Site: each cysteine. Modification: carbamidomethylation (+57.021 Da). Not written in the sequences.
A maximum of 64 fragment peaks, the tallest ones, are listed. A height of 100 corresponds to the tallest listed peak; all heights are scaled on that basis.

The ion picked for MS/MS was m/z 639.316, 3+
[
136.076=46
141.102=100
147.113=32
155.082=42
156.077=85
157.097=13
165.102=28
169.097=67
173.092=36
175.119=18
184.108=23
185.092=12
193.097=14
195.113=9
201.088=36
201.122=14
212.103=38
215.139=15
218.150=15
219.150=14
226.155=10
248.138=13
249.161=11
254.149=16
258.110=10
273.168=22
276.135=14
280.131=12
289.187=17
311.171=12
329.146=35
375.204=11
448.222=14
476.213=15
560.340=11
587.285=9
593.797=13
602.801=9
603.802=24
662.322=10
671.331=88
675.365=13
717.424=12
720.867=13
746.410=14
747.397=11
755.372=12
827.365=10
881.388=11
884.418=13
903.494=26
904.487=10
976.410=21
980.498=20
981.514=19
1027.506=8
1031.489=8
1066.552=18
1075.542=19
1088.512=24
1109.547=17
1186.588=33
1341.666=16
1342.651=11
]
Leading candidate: AEQFVPGVGFEADREKH
Match confidence: 0.99
Monoisotopic mass: 1914.9224 Da | Cleavages seen: 9 of 16 | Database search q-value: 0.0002
Peaks accounted for:
156.08	y1
173.09	a2
201.09	b2
254.15	int(VPG)
311.17	int(PGVG)
329.15	b3
375.20	int(QFV)
448.22	a4
476.21	b4
587.29	int(PGVGFE)
662.32	y12-H2O 2+
671.33	y12 2+
720.87	y13 2+
755.37	y6
884.42	y7
1031.49	y8
1088.51	y9
1341.67	y12

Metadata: Species listed for the study: Caenorhabditis elegans and Homo sapiens. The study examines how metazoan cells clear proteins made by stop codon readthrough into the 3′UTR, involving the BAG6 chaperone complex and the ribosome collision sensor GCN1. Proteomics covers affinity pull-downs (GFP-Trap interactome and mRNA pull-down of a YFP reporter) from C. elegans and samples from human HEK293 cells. enzyme=trypsin. Instrument used: Q Exactive HF. Fragmentation used: HCD.